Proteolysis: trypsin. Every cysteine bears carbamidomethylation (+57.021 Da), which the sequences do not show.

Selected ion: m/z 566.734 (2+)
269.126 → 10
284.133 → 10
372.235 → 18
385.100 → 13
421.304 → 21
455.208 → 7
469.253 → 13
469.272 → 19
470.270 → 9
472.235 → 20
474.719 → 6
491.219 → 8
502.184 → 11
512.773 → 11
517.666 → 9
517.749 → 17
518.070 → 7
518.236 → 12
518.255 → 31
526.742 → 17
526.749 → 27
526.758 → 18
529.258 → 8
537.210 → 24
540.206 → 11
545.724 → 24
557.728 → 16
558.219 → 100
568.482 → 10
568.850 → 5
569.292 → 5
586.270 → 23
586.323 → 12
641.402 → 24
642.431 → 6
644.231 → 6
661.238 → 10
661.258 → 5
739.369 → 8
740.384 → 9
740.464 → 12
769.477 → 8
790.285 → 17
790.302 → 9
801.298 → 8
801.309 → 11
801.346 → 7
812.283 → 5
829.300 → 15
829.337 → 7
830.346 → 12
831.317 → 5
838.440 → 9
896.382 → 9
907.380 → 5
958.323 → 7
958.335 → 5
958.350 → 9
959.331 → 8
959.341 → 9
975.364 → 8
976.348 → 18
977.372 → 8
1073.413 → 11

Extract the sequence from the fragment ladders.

For the precursor at m/z 566.734 in charge state 2+, the neutral mass is 1131.453 Da.

Reading the y ions from the C-terminus, with water plus a proton (19.018) as the start:
y ion 661.238: +642.220 = a gap, left open
y ion 790.285: +129.047 = E
y ion 976.348: +186.063 = W
What remains between the final y ion and the whole peptide (MH+)? 156.11 = R

b ladder from the N-terminus, baseline proton = 1.007:
b ion 472.235: +471.228 = a gap, left open
b ion 529.258: +57.023 = G
b ion 586.270: +57.012 = G
b ion 829.300: +243.030 = Y(+79.97)
b ion 958.350: +129.050 = E
From the end of the b ladder to the whole peptide (MH+, less water): 156.10 = R

Sequence matched: RWEGGY(ph)ER (theoretical mass 1131.450 Da).

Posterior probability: 99%
Matched peaks: 661.238 = y5; 790.285 = y6; 976.348 = y7; 472.235 = b3; 529.258 = b4; 586.270 = b5; 829.300 = b6; 958.350 = b7; 959.331 = y7-NH3; 455.208 = b3-NH3; 812.283 = b6-NH3; 801.309 = a6; 517.749 = precursor-H3PO4²⁺; 557.728 = precursor-H2O²⁺; 558.219 = precursor-NH3²⁺